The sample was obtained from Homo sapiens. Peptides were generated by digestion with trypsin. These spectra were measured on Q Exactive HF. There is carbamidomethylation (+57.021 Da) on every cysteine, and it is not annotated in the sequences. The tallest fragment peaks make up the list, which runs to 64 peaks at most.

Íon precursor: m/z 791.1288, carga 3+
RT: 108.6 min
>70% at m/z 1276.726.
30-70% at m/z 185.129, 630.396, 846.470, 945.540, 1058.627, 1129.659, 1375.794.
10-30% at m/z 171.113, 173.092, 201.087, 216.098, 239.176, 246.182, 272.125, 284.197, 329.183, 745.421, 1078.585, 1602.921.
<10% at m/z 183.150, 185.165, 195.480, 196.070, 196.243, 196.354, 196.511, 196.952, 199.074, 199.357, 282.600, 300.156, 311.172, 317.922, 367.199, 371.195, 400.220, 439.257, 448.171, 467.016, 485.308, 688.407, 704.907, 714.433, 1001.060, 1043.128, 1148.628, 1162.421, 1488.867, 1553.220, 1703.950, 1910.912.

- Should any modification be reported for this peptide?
  No, nothing to report.

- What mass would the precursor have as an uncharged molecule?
  In daltons, 2370.365, from (m/z − 1.00728) × 3.

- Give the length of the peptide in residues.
  It contains 22 residues.

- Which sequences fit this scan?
  LAVAEALTNLVFALVTDLRDVK
Certainty: very strong

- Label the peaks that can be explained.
  y11 1276.726
y12 1375.794
y10 1129.659
y8 945.540
y5 630.396
y9 1058.627
b2 185.129
y7 846.470
AE internal 201.087
LTN internal 329.183
TN internal 216.098
b3 284.197
AEA internal 272.125
y14 1602.921
AV internal 171.113
AE-CO internal 173.092
y6 745.421
y2 246.182
y13 1488.867
AVAE internal 371.195
VAE internal 300.156
ALTN internal 400.220
y12++ 688.407
LTN-H2O internal 311.172

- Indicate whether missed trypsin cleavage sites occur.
  1, after R19.

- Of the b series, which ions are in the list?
  b2 and b3.

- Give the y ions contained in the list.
  y2, y5, y6, y7, y8, y9, y10, y11, y12, y13 and y14.